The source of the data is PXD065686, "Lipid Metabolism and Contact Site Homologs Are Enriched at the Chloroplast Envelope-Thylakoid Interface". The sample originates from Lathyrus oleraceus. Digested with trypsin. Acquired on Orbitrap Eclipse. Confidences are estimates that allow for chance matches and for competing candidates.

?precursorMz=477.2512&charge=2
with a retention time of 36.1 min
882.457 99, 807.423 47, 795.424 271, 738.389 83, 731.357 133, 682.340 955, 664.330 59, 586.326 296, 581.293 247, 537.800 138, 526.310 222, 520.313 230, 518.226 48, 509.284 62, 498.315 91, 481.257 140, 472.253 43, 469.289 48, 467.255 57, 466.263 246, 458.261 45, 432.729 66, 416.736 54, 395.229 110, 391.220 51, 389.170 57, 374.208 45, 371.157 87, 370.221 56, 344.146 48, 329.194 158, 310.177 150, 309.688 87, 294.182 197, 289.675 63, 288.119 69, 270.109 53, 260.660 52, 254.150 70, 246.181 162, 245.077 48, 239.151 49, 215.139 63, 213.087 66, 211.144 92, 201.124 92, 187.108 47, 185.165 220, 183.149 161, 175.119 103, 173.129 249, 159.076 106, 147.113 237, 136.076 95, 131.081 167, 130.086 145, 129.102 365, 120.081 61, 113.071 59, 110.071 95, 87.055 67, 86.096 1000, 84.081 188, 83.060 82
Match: ASITDATFK (prob. 0.99)
Elemental formula: C42H68N10O15
Calculated mass: 952.4866 Da
Explained intensity: 57%
Bond coverage: 8 of 8
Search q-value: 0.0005
Protein: Outer envelope pore protein 24, chloroplastic (OEP24, O49929)
Position in protein: 32-40
Species: Pisum sativum
Measured neutral mass: 952.488 Da
Peak labels:
ion	m/z
Imm-K-NH3	84.08
Imm-L/I	86.10
Imm-F	120.08
y1-H2O	129.10
y1-NH3	130.09
a2	131.08
y1	147.11
b2	159.08
int SI-CO	173.13
int SI	201.12
int IT	215.14
b3-H2O	254.15
int TDA-H2O	270.11
int TDA	288.12
y2	294.18
int TDAT	389.17
y3	395.23
y8-H2O^2+	432.73
y4	466.26
y5	581.29
y6-H2O	664.33
y6	682.34
y7	795.42
y8	882.46